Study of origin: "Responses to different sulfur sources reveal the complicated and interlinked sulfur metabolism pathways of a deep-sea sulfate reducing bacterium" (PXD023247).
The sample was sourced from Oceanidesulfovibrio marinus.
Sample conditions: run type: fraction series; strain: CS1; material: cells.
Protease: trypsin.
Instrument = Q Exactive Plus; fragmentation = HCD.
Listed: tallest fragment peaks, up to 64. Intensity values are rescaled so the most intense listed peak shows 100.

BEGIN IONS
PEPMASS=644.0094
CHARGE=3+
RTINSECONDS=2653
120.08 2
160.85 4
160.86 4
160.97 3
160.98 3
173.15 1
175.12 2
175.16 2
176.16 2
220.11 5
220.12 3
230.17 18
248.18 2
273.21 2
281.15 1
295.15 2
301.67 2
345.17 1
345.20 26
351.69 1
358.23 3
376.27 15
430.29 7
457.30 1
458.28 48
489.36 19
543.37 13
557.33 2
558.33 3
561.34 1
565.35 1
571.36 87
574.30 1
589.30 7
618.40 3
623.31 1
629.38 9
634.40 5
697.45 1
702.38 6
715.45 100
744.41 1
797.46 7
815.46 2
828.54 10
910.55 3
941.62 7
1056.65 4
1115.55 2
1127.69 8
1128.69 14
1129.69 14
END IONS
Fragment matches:
- 175.12: y1
- 629.38: y5
- 744.41: y6
- 589.30: b3
- 702.38: b4
- 815.46: b5
- 797.46: b5-H2O
- 273.21: a1
- 230.17: whole tag
Call: (+229.16)-AC(+57.02)QLIADNADPMLIR - 90%
Monoisotopic mass: 1929.0015 Da; Matched intensity: 11%; Bond coverage: 6 of 14; Taxon: Oceanidesulfovibrio marinus; Measured neutral mass: 1929.006 Da; Stretches of unproven order: A1-Q3, A6-A9, P11-I14
Apparently also in the isolation window: (+229.16)-DLIPELK(+229.16) (2+, m/z 643.41): y1 376.27, b2 458.28, y2 489.36, b3 571.36, y3 618.40, y4 715.45, y5 828.54, b6 910.55, y6 941.62